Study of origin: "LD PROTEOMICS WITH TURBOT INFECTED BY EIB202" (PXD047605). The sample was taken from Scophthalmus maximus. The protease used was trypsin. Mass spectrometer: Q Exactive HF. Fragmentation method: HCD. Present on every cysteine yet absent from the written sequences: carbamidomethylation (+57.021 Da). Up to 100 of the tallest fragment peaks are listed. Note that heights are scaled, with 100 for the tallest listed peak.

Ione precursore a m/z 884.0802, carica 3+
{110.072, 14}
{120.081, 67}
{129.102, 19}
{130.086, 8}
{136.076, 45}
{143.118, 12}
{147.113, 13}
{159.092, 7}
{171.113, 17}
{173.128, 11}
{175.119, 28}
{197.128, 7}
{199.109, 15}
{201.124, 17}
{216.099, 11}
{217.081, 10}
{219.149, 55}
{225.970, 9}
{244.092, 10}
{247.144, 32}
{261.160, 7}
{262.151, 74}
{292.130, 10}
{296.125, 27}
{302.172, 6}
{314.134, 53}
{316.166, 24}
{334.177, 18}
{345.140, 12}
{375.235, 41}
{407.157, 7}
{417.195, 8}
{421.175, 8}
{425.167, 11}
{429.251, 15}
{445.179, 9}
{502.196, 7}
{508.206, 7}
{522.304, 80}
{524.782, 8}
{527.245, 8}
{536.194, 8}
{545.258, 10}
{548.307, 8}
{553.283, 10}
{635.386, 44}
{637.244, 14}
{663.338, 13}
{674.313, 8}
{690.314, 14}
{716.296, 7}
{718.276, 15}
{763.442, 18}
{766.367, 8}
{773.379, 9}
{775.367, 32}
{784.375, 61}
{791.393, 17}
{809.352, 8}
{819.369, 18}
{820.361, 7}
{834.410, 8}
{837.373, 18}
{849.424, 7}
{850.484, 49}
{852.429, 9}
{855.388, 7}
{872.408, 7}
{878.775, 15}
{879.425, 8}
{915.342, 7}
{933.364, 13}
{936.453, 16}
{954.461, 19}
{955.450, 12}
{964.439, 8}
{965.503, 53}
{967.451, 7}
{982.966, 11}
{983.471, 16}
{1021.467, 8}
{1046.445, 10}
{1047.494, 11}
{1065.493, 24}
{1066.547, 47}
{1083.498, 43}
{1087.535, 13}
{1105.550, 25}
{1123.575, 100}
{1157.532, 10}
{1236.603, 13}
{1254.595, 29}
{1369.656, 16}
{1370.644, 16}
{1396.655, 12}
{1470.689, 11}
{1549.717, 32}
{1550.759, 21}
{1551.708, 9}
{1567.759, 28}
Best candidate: FVSITDQYEPTDMGTDSQIFISR (0.99)
Molecular formula: C116H176N28O41S
Matched intensity: 73%
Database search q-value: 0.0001
Protein: Rab GDP dissociation inhibitor (LOC118300425, A0A8D3C1X4)
Protein positions: 412-434
Taxon: Scophthalmus maximus
Order not fixed by the main ion series: F1-V2, I4-T5, D12-M13
Peak assignments:
- 120.081: F immonium
- 136.076: Y immonium
- 171.113: PT-CO internal
- 173.128: SI-CO internal
- 175.119: y1
- 199.109: PT internal
- 201.124: SI internal
- 216.099: SQ internal
- 217.081: TD internal
- 219.149: a2
- 244.092: DQ internal
- 247.144: b2
- 261.160: IF internal
- 262.151: y2
- 292.130: QY internal
- 296.125: PTD-H2O internal
- 302.172: SIT internal
- 314.134: PTD internal
- 316.166: b3-H2O
- 334.177: b3
- 345.140: TDQ internal
- 375.235: y3
- 407.157: DQY internal
- 417.195: SITD internal
- 421.175: QYE internal
- 429.251: b4-H2O
- 445.179: PTDM internal
- 502.196: PTDMG internal
- 508.206: TDQY internal
- 522.304: y4
- 524.782: y9-H2O^2
- 548.307: b5
- 553.283: y10-H2O^2
- 635.386: y5
- 663.338: b6
- 763.442: y6
- 773.379: b7-H2O
- 775.367: y14-H2O^2
- 784.375: y14^2
- 791.393: b7
- 850.484: y7
- 936.453: b8-H2O
- 954.461: b8
- 965.503: y8
- 1065.493: b9-H2O
- 1066.547: y9
- 1083.498: b9
- 1105.550: y10-H2O
- 1123.575: y10
- 1236.603: y11-H2O
- 1369.656: y12
- 1470.689: y13
- 1549.717: y14-H2O
- 1567.759: y14